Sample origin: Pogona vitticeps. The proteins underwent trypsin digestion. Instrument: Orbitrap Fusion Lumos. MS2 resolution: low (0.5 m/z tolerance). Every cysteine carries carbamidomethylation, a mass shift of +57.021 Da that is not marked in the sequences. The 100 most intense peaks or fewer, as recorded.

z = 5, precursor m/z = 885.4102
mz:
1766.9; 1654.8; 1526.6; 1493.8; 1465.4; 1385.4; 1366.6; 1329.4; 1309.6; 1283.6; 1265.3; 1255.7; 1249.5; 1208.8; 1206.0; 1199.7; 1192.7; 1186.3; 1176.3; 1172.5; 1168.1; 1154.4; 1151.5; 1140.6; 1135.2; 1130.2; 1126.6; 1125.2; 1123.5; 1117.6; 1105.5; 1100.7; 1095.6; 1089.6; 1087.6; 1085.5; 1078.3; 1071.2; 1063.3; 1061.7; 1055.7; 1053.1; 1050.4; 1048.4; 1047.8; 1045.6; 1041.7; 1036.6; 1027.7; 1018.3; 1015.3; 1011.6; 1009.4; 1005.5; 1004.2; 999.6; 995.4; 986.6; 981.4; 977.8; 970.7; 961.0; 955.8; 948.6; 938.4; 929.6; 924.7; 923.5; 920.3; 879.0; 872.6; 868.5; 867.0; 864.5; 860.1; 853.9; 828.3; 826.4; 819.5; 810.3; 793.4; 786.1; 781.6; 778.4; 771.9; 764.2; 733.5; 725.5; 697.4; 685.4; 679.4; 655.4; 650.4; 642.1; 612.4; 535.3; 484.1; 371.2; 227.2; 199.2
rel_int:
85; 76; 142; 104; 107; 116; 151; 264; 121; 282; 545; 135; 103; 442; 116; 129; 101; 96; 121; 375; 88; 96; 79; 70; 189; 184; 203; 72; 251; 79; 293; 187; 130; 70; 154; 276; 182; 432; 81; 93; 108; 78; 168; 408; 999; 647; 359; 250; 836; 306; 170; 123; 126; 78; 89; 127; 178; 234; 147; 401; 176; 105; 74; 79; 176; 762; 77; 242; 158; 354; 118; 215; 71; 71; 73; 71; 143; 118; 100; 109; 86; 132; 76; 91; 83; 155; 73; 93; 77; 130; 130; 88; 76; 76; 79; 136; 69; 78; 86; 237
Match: LIQGMHQDLSCPICLKLFQSPVTTECGHSFCQDCLSR - 99%
Formula: C186H296N54O59S6; Calculated monoisotopic mass: 4422.0146 Da; Error: +0.0 ppm; Matched intensity: 53%; Order not fixed by the main ion series: Q3-Q7, D8-L9, C14-L15, P21-V22, C34-R37
Interpreted peaks: 199.2 a2, 227.2 b2, 535.3 y4, 650.4 y5, 655.4 y10²⁺, 778.4 y6, 828.3 y13²⁺, 879.0 y14²⁺, 929.6 y15²⁺, 938.4 y7, 977.8 y24³⁺, 1015.3 y25³⁺, 1027.7 y17²⁺, 1036.6 b9, 1047.8 y26³⁺, 1071.2 y18²⁺, 1078.3 b18²⁺, 1085.5 y8, 1095.6 a10, 1105.5 b10-H2O, 1123.5 b10, 1130.2 y28³⁺, 1135.2 y19²⁺, 1172.5 y9, 1199.7 y20-H2O²⁺, 1206.0 y30³⁺, 1208.8 y20²⁺, 1265.3 y21²⁺, 1283.6 b11, 1309.6 y10, 1329.4 y22²⁺, 1366.6 y11, 1493.8 b13, 1526.6 y12, 1766.9 b15